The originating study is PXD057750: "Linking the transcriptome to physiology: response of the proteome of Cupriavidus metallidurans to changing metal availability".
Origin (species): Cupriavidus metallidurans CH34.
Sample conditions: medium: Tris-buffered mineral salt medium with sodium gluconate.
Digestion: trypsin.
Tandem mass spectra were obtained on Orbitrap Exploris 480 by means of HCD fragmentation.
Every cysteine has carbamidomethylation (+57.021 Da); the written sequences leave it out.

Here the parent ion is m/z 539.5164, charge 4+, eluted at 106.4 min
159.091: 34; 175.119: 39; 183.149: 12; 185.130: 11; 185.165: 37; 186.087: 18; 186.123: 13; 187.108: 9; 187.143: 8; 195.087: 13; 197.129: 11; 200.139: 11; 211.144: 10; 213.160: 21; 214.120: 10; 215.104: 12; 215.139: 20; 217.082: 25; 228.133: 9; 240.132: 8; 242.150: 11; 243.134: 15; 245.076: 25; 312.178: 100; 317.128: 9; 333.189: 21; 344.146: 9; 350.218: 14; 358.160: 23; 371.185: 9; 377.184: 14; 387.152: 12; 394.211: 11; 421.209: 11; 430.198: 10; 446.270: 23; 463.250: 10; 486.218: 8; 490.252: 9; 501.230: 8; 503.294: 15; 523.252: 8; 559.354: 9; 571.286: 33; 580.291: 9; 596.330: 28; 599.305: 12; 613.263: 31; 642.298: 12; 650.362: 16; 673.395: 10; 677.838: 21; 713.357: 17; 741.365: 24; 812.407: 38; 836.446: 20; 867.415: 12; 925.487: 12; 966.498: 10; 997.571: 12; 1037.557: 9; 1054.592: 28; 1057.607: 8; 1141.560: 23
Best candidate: AAVDELMANVSEIAKGEDHR - confident, 99%
Modifications: none; Molecular formula: C89H147N27O33S; Monoisotopic mass: 2154.0375 Da; Error: -0.5 ppm; Intensity explained: 41%; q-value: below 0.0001; Protein's organism: Cupriavidus metallidurans
Assigned peaks:
- 312.178: y2
- 175.119: y1
- 812.407: y7
- 571.286: y10++
- 613.263: y5
- 741.365: y6
- 1141.560: y10
- 358.160: internal-DEL
- 677.838: y12++
- 186.087: y4+++
- 713.357: y13++
- 599.305: b6
- 925.487: y8
- 242.150: b3
- 463.250: y8++
- 317.128: internal-MAN
- 344.146: internal-VDE
- 371.185: y6++
- 486.218: b5